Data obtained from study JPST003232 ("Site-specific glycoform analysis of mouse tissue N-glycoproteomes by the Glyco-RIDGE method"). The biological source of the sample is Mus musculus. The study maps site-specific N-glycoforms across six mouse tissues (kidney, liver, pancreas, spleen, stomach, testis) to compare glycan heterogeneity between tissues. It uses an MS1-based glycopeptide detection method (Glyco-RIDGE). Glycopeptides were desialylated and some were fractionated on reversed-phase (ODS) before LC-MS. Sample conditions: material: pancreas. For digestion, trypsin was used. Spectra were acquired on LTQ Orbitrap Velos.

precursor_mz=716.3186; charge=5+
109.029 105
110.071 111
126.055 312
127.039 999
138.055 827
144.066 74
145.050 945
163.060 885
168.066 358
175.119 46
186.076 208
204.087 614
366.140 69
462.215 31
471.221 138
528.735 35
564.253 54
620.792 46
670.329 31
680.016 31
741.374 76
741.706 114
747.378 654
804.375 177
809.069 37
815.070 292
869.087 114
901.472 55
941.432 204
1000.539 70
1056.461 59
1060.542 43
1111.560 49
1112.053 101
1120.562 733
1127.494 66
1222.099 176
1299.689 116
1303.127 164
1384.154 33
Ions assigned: 175.119 (y1 +R), 804.375 (y7), 941.432 (y8 +H), 471.221 (y8++), 1056.461 (y9 +D), 528.735 (y9++), 1127.494 (y10 +A), 564.253 (y10++), 620.792 (y11++ +L), 670.329 (y12++ +V), 462.215 (y8-H2O++), 138.055 (ox HexNAc fragment), 144.066 (ox HexNAc fragment), 168.066 (ox HexNAc-2H2O), 186.076 (ox HexNAc-H2O), 204.087 (ox HexNAc), 366.140 (ox HexHexNAc), 747.378 (Y1+++), 815.070 (Y2+++), 869.087 (Y3+++), 1120.562 (Y1++), 1222.099 (Y2++), 1303.127 (Y3++), 1384.154 (Y4++), 110.071 (immonium H)
Matches:
* ARN[Glycan:HexNAc2Hex7]ISGVVLADHSGSFHNR: fairly confident, 90%
Mods: an N-glycan of composition HexNAc2Hex7 on N3
Formula: C144H233N33O72
Theoretical neutral mass: 3576.5585 Da
Precursor mass error: -0.5 ppm
Backbone bonds with an ion: 7 of 18
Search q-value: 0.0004
Protein: Nicastrin (Ncstn, P57716)
Position in protein: 432-450
Species: Mus musculus